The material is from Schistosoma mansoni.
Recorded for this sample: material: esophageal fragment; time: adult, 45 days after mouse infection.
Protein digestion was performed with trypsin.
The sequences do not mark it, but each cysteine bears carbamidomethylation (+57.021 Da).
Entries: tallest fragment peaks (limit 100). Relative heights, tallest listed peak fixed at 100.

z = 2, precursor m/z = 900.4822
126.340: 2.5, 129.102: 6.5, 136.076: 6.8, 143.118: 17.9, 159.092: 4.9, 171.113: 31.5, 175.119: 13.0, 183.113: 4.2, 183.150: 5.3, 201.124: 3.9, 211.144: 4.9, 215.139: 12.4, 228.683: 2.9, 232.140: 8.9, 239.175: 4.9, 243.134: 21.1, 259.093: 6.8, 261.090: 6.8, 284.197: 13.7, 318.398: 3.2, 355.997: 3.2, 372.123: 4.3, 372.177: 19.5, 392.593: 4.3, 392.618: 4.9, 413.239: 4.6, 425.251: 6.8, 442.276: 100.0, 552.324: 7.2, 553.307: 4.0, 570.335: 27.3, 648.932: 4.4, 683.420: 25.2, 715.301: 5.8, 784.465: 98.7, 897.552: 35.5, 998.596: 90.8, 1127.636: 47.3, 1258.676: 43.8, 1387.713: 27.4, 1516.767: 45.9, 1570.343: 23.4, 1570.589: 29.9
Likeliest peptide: AVLEEMETITLQPIGR
How sure: confident
PTMs: none
Elemental formula: C78H134N20O26S
Calculated mass: 1798.9499 Da
Mass error: -0.0 ppm
Matched intensity: 85%
Bond coverage: 13 of 15
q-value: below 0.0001
Measured neutral mass: 1798.950 Da
Annotated peaks: 175.119 y1; 232.140 y2; 442.276 y4; 570.335 y5; 683.420 y6; 784.465 y7; 897.552 y8; 998.596 y9; 1127.636 y10; 1258.676 y11; 1387.713 y12; 1516.767 y13; 171.113 b2; 284.197 b3; 413.239 b4; 425.251 y4-NH3; 553.307 y5-NH3; 143.118 a2; 183.150 internal-PI-CO; 211.144 internal-PI; 215.139 internal-TI; 243.134 internal-LE; 259.093 internal-EE; 261.090 internal-EM; 372.177 internal-LEE